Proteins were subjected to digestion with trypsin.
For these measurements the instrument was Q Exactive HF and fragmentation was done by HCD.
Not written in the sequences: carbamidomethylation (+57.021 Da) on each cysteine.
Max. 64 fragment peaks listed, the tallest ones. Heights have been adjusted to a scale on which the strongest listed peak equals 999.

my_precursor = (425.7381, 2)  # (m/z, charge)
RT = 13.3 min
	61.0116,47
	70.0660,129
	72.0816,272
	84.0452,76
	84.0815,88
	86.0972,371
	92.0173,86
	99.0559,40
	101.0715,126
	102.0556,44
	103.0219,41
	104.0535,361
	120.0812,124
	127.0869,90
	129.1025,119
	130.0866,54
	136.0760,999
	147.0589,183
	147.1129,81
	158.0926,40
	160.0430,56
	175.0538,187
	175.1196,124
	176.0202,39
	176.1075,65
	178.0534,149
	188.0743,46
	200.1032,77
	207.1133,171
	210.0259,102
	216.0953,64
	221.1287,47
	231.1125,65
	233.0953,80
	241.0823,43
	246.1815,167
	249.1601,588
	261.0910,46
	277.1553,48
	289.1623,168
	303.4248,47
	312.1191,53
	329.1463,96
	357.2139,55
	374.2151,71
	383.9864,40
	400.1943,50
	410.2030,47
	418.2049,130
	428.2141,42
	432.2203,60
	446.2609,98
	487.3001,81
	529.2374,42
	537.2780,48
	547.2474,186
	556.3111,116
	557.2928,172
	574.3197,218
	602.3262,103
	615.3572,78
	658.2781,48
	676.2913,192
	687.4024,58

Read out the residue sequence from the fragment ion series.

The precursor appears at m/z 425.7381 with charge 2+; its neutral mass is 849.462 Da.

y series, read from the C-terminus, starting from water plus a proton (19.018):
y1 147.1129: +128.0951 = K
y2 246.1815: +99.0686 = V
y4 446.2609: +200.0794 = a gap that fits A + E (order open)
y5 574.3197: +128.0588 = Q
y6 687.4024: +113.0827 = L/I
Last y ion to MH+: 163.07 = Y

Combined: YLQ<gap 200.0794>VK. These steps give only the mass of each gap. Read L as L or I.

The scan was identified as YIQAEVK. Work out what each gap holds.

200.0794 Da is AE, whose residues add up to 200.080.
Whole peptide: calculated 849.460 Da, measured 849.462.

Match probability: 98%
What each peak is:
* 136.0760 = immonium Y
* 249.1601 = a2
* 86.0972 = immonium L/I
* 72.0816 = immonium V
* 574.3197 = y5
* 557.2928 = y5-NH3
* 246.1815 = y2
* 101.0715 = immonium Q
* 129.1025 = y1-H2O
* 556.3111 = y5-H2O
* 446.2609 = y4
* 329.1463 = internal QAE
* 84.0815 = immonium K-NH3
* 147.1129 = y1
* 200.1032 = internal QA
* 84.0452 = immonium E-H2O
* 687.4024 = y6
* 357.2139 = y3-H2O
* 130.0866 = y1-NH3
* 277.1553 = b2
* 102.0556 = immonium E
* 428.2141 = internal QAEV